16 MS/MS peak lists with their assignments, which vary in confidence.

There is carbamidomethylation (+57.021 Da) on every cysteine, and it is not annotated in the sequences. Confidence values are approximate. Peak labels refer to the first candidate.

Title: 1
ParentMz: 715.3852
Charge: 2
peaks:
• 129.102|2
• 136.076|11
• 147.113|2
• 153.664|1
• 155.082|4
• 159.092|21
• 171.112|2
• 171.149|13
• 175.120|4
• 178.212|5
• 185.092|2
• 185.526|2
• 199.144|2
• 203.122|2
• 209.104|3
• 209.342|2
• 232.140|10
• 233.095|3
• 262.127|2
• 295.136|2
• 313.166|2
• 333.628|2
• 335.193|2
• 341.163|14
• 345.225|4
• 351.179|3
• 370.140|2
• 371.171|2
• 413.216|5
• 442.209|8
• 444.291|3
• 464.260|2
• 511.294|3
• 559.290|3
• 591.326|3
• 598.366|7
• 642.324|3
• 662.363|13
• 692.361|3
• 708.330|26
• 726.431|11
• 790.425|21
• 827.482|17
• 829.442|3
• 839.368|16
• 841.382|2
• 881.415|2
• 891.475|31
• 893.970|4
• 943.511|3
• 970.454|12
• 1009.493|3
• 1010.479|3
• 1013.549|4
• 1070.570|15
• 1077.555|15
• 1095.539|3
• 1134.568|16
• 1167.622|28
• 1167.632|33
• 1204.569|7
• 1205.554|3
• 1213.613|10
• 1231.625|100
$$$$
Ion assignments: 175.12 is y1 +R, 232.14 is y2 +G, 345.23 is y3 +I, 444.29 is y4 +V, 591.33 is y5 +M(+15.99), 662.36 is y6 +A, 790.43 is y7 +Q, 891.48 is y8 +T, 1077.56 is y9 +W, 1134.57 is y10 +G, 1231.63 is y11 +P, 199.14 is b2 +VV, 598.37 is y6-64, 726.43 is y7-64, 1013.55 is y9-64, 1070.57 is y10-64, 1167.63 is y11-64, 1213.61 is y11-18, 171.15 is a2, 155.08 is int PG, 171.11 is int IG, 341.16 is int PGW, 442.21 is int PGWT, 159.09 is imm(W)
Leading candidate: VVPGWTQAM(+15.99)VIGR
Confidence: 99%
Alternatives: none in contention
Intensity explained: 64%
Bonds covered: 11 of 12

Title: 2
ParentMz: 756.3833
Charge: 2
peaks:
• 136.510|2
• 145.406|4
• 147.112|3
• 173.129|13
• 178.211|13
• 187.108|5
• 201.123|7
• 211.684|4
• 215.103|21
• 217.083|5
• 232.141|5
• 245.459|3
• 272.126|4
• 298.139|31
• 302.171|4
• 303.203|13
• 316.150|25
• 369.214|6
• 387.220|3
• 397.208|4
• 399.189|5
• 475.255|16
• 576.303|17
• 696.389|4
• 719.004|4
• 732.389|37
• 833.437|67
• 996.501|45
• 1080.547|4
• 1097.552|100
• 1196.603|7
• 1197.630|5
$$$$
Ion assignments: 147.11 is y1 +K, 303.20 is y3 +GV, 475.26 is y5 +GD, 576.30 is y6 +T, 732.39 is y8 +GV, 833.44 is y9 +T, 996.50 is y10 +Y, 1097.55 is y11 +T, 1196.60 is y12 +V, 215.10 is b2 +VD, 316.15 is b3 +T, 298.14 is b3-18, 397.21 is b4-18, 187.11 is a2, 173.13 is int TV-28, 201.12 is int TV, 217.08 is int DT, 272.13 is int DGV, 302.17 is int TVT
Leading candidate: VDTVTYTGVTGDGVK
Confidence: 99%
Alternatives: none in contention
Intensity explained: 87%
Bonds covered: 10 of 14
Protein match: protein-glutamine gamma-glutamyltransferase (LOC113493318, A0A7E5VFI1)
Residues: 575-589
Taxon: Trichoplusia ni

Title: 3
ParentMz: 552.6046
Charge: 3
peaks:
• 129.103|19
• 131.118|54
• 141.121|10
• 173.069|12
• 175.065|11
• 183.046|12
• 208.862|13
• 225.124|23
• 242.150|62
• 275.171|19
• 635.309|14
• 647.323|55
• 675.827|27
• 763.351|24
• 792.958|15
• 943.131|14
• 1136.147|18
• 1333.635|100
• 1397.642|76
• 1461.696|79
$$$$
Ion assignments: 275.17 is y3 +GAK, 647.32 is y6 +PQM(+15.99), 242.15 is b2 +LQ, 129.10 is y1-18, 1397.64 is y12-17, 763.35 is y13-17^2+, 225.12 is b2-17
Leading candidate: LQQLM(+15.99)QHNPQM(+15.99)GAK
Confidence: 60%
Alternatives: something else - 40%

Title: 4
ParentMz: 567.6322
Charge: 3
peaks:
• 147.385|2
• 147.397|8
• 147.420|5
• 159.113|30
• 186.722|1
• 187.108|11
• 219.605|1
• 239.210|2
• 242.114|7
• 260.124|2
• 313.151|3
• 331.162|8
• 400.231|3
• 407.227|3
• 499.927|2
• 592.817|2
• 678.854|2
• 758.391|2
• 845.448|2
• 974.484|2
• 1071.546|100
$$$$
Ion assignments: 400.23 is y3 +PQR, 845.45 is y7, 974.48 is y8 +E, 1071.55 is y9 +P, 592.82 is y10^2+ +I, 678.85 is y12^2+ +TA, 187.11 is b2 +SV, 159.11 is a2, 242.11 is int AST-18, 260.12 is int AST, 331.16 is int ASTA
Leading candidate: SVASTAIPETSEKPQR
Confidence: 90%
Alternatives: none in contention
Intensity explained: 85%
Bonds covered: 7 of 15
Protein match: Transcription factor stalky-like (LOC113495081, A0A7E5VME2)
Residues: 286-301
Taxon: Trichoplusia ni

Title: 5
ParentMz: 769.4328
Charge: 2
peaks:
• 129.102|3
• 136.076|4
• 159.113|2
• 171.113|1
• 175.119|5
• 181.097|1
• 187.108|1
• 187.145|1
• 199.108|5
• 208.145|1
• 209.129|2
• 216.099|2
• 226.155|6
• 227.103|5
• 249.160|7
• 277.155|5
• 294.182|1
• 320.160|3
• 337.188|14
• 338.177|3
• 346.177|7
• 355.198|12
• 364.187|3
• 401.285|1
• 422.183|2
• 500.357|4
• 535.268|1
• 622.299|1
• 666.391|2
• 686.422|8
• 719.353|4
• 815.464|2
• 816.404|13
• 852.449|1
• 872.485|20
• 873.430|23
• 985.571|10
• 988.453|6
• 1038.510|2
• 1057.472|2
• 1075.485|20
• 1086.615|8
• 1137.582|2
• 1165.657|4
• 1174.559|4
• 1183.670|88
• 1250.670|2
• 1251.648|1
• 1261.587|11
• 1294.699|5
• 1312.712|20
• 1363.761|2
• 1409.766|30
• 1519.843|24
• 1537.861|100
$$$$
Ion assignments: 175.12 is y1 +R, 401.29 is y3 +LI, 500.36 is y4 +V, 686.42 is y6 +GE, 815.46 is y7 +E, 872.49 is y8 +G, 985.57 is y9 +I, 1086.62 is y10 +T, 1183.67 is y11 +P, 1312.71 is y12 +E, 1409.77 is y13 +P, 226.16 is b2 +KP, 355.20 is b3 +E, 852.45 is b8, 1038.51 is b10 +GE, 1137.58 is b11 +V, 1250.67 is b12 +L, 1363.76 is b13 +I, 1165.66 is y11-18, 1294.70 is y12-18, 208.15 is b2-18, 209.13 is b2-17, 337.19 is b3-18, 1537.86 is precursor, 171.11 is int IG, 181.10 is int PT-18, 199.11 is int PT, 227.10 is int PE
Leading candidate: KPEPTIGEGEVLIR
Confidence: 99%
Alternatives: none in contention
Intensity explained: 70%
Bonds covered: 12 of 13
Protein match: Synaptic vesicle membrane protein VAT-1 homolog-like isoform X1 (LOC113503902, A0A7E5WMD6)
Residues: 67-80
Taxon: Trichoplusia ni

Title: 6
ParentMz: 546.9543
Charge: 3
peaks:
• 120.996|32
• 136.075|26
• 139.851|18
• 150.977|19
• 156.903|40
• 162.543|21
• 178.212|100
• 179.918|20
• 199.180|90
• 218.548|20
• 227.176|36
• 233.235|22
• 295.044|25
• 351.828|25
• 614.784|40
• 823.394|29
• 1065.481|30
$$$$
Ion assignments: 823.39 is y6, 1065.48 is y9 +GGQ, 614.78 is y10^2+ +Y, 227.18 is b2 +LL, 199.18 is a2, 136.08 is imm(Y)
Leading candidate: LLLAYGGQEFEDKR
Confidence: 90%
Alternatives: none in contention
Intensity explained: 42%
Bonds covered: 4 of 13
Protein match: glutathione transferase (LOC113497263, A0A7E5VWQ0)
Residues: 20-33
Taxon: Trichoplusia ni

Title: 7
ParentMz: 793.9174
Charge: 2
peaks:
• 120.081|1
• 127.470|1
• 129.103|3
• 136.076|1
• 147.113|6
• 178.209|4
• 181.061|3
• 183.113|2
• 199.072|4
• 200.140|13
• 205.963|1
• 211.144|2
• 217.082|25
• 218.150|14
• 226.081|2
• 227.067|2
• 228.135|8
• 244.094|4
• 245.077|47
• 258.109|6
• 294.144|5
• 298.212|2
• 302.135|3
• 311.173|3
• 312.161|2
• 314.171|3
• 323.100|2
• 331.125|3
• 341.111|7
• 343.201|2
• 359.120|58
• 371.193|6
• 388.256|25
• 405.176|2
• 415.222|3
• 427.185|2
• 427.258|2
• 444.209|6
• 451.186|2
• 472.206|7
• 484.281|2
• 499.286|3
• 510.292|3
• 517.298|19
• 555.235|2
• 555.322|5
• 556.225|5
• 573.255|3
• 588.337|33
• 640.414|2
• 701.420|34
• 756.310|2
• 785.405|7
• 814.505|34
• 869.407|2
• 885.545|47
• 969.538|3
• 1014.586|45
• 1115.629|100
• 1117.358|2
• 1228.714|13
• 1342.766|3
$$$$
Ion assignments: 147.11 is y1 +K, 218.15 is y2 +A, 388.26 is y4 +GL, 517.30 is y5 +E, 588.34 is y6 +A, 701.42 is y7 +L, 814.51 is y8 +L, 885.55 is y9 +A, 1014.59 is y10 +E, 1115.63 is y11 +T, 1228.71 is y12 +L, 1342.77 is y13 +N, 245.08 is b2 +DE, 359.12 is b3 +N, 472.21 is b4 +L, 573.26 is b5 +T, 129.10 is y1-18, 200.14 is y2-18, 499.29 is y5-18, 227.07 is b2-18, 341.11 is b3-18, 555.24 is b5-18, 556.23 is b5-17, 756.31 is b7-17, 217.08 is a2, 331.13 is a3, 444.21 is a4, 785.41 is precursor-17^2+, 226.08 is int EN-18, 228.14 is int NL, 244.09 is int EN, 258.11 is int AEG, 298.21 is int ALL, 302.14 is int TEA, 314.17 is int EAL, 371.19 is int LAEG, 415.22 is int LTEA, 427.26 is int EALL
Leading candidate: DENLTEALLAEGLAK
Confidence: 99%
Alternatives: none in contention
Intensity explained: 91%
Bonds covered: 12 of 14
Protein match: Staphylococcal nuclease domain-containing protein 1 (LOC113498757, A0A7E5W287)
Residues: 110-124
Taxon: Trichoplusia ni

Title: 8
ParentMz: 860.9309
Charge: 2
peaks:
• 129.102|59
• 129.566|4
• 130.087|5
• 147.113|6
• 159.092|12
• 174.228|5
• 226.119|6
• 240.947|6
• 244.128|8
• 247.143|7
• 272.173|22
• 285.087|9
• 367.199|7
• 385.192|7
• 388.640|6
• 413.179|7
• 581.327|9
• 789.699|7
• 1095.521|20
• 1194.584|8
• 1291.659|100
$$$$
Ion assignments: 147.11 is y1 +K, 367.20 is y3 +GY, 581.33 is y5 +LT, 1095.52 is y10, 1194.58 is y11 +V, 1291.66 is y12 +P, 129.10 is y1-18, 130.09 is y1-17, 413.18 is b3-17, 244.13 is int DK, 159.09 is imm(W)
Leading candidate: WDKPVDENGVLTGYK
Confidence: 90%
Alternatives: none in contention
Intensity explained: 75%
Bonds covered: 6 of 14

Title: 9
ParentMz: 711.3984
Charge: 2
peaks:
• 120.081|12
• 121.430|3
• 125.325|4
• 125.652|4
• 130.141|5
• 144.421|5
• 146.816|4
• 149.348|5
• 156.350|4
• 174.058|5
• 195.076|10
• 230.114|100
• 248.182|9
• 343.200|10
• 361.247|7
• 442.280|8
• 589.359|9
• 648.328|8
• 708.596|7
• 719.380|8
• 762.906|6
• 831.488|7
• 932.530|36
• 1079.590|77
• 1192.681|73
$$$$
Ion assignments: 361.25 is y3 +TLK, 589.36 is y5 +LD, 831.49 is y7 +EI, 932.53 is y8 +T, 1079.59 is y9 +F, 1192.68 is y10 +I, 230.11 is b2 +TQ, 343.20 is b3 +I, 120.08 is imm(F)
Leading candidate: TQIFTEILDTLK
Confidence: 99%
Alternatives: none in contention
Intensity explained: 78%
Bonds covered: 6 of 11
Protein match: Sister chromatid cohesion protein PDS5 homolog B-B isoform X1 (LOC113494169, A0A7E5VIK8)
Residues: 739-750
Taxon: Trichoplusia ni

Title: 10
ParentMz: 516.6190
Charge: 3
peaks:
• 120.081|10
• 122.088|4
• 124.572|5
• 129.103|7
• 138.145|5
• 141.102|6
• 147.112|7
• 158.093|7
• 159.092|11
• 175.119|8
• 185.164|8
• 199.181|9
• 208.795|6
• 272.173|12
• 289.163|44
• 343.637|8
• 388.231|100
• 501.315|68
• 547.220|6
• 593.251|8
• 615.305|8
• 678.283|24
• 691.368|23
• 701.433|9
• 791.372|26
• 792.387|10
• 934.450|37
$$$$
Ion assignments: 175.12 is y1 +R, 289.16 is y3 +GG, 388.23 is y4 +V, 501.32 is y5 +I, 701.43 is y7 +SI, 934.45 is b8, 158.09 is y1-17, 199.18 is a2, 120.08 is imm(F)
Leading candidate: ILDKDDFSIIVGGR
Confidence: 90%
Alternatives: none in contention
Intensity explained: 62%
Bonds covered: 6 of 13

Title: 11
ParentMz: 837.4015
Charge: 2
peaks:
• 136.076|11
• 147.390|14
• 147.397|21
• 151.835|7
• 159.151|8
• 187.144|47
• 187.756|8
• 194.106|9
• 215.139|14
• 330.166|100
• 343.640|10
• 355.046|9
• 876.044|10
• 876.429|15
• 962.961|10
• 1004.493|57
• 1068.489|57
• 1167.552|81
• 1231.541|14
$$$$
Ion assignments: 1068.49 is y9, 1231.54 is y10 +Y, 215.14 is b2 +TL, 330.17 is b3 +D, 876.43 is y7-64, 1004.49 is y9-64, 1167.55 is y10-64, 187.14 is a2, 136.08 is imm(Y)
Leading candidate: TLDIYGAQQM(+15.99)AQYR
Confidence: 90%
Alternatives: none in contention
Intensity explained: 79%
Bonds covered: 4 of 13

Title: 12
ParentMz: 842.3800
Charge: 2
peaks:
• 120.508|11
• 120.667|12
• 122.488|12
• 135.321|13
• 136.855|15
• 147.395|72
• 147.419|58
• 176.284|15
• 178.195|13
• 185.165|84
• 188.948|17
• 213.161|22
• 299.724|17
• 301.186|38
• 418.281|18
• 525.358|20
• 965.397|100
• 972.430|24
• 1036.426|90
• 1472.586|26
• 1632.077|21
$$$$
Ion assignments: 301.19 is y3 +PGK, 965.40 is y9, 1036.43 is y10 +A, 213.16 is b2 +LV, 972.43 is y10-64, 185.17 is a2
Leading candidate: LVSSNFADEEGM(+15.99)SPGK
Confidence: 90%
Alternatives: none in contention
Intensity explained: 51%
Bonds covered: 4 of 15
Protein match: Nesprin-1-like isoform X1 (LOC113497210, A0A7E5VVT2)
Residues: 9942-9957
Taxon: Trichoplusia ni

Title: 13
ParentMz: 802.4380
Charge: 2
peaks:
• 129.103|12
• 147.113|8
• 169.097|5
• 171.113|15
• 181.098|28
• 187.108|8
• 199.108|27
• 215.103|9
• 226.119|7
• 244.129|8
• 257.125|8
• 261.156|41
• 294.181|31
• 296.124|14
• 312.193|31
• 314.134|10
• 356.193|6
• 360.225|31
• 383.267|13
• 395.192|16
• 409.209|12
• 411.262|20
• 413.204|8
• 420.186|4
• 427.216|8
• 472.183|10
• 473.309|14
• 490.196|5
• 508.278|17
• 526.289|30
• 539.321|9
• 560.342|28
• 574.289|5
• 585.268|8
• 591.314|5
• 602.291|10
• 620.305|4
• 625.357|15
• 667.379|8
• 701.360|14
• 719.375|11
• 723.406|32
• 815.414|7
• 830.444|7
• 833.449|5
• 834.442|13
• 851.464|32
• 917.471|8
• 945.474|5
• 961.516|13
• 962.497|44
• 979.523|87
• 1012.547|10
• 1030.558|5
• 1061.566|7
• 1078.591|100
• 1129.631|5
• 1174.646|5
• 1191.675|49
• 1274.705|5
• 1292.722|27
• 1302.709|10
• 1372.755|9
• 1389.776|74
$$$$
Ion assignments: 147.11 is y1 +K, 261.16 is y2 +N, 360.23 is y3 +V, 473.31 is y4 +I, 560.34 is y5 +S, 723.41 is y6 +Y, 851.46 is y7 +Q, 979.52 is y8 +Q, 1078.59 is y9 +V, 1191.68 is y10 +L, 1292.72 is y11 +T, 1389.78 is y12 +P, 215.10 is b2 +VD, 413.20 is b4 +PT, 526.29 is b5 +L, 625.36 is b6 +V, 129.10 is y1-18, 244.13 is y2-17, 833.45 is y7-18, 834.44 is y7-17, 961.52 is y8-18, 962.50 is y8-17, 1061.57 is y9-17, 1174.65 is y10-17, 1274.71 is y11-18, 1372.76 is y12-17, 395.19 is b4-18, 508.28 is b5-18, 187.11 is a2, 171.11 is int PT-28, 181.10 is int PT-18, 199.11 is int PT, 257.13 is int QQ, 294.18 is int PTL-18, 296.12 is int DPT-18, 312.19 is int PTL, 314.13 is int DPT, 356.19 is int VQQ, 411.26 is int PTLV, 420.19 is int QQY, 427.22 is int DPTL, 539.32 is int PTLVQ, 667.38 is int PTLVQQ
Leading candidate: VDPTLVQQYSIVNK
Confidence: 99%
Alternatives: none in contention
Intensity explained: 85%
Bonds covered: 12 of 13
Protein match: Protein 4.1 homolog isoform X1 (LOC113494423, A0A7E5VJS5)
Residues: 1872-1885
Taxon: Trichoplusia ni

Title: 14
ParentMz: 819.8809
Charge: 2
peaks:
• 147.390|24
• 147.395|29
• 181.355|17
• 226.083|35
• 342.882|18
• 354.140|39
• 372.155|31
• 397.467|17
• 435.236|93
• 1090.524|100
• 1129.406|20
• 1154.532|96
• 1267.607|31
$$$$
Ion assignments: 435.24 is y3 +PYR, 1154.53 is y10, 1267.61 is y11 +I, 372.16 is b3 +ENQ, 1090.52 is y10-64, 226.08 is b2-18, 354.14 is b3-18
Leading candidate: ENQISGTNNM(+15.99)VPYR
Confidence: 60%
Alternatives: something else - 40%

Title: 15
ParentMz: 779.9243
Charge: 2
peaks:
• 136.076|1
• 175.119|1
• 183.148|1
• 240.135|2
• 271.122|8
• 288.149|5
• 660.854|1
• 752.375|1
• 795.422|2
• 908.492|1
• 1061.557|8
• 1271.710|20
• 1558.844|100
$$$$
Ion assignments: 175.12 is y1 +R, 1061.56 is y9, 1271.71 is y11 +PL, 288.15 is b2 +MR, 795.42 is b7, 908.49 is b8 +L, 271.12 is b2-17, 1558.84 is precursor, 136.08 is imm(Y)
Leading candidate: MRPLPAELIEYAR
Confidence: 90%
Alternatives: none in contention
Intensity explained: 97%
Bonds covered: 5 of 12
Protein match: Exosome complex component 10 homolog (LOC113502926, A0A7E5WIJ7)
Residues: 377-389
Taxon: Trichoplusia ni

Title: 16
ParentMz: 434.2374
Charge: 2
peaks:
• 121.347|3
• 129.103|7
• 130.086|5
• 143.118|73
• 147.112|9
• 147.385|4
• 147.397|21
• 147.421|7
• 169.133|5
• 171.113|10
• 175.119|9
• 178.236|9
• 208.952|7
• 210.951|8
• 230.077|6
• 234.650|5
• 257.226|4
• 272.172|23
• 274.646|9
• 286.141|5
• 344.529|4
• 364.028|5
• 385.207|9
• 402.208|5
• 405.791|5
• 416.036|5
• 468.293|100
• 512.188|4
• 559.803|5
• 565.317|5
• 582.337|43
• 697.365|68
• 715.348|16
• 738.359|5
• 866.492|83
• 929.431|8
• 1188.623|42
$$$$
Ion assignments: 175.12 is y1 +R, 272.17 is y2 +P, 468.29 is y4 +PV, 234.65 is y4^2+, 582.34 is y5 +N, 697.37 is y6 +D, 171.11 is b2 +GL, 286.14 is b3 +D, 143.12 is a2, 230.08 is int DN
Leading candidate: GLDNPVPR
Confidence: 65%
Alternatives: GIDNPVPR - 30%

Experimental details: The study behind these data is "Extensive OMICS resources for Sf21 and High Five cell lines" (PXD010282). Organisms in this study: Spodoptera frugiperda and Trichoplusia ni. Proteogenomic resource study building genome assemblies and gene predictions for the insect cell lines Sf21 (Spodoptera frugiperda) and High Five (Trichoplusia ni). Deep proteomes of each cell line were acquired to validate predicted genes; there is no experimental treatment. The digesting enzyme was trypsin. The software merged each recognised isotope cluster into one peak at charge 1.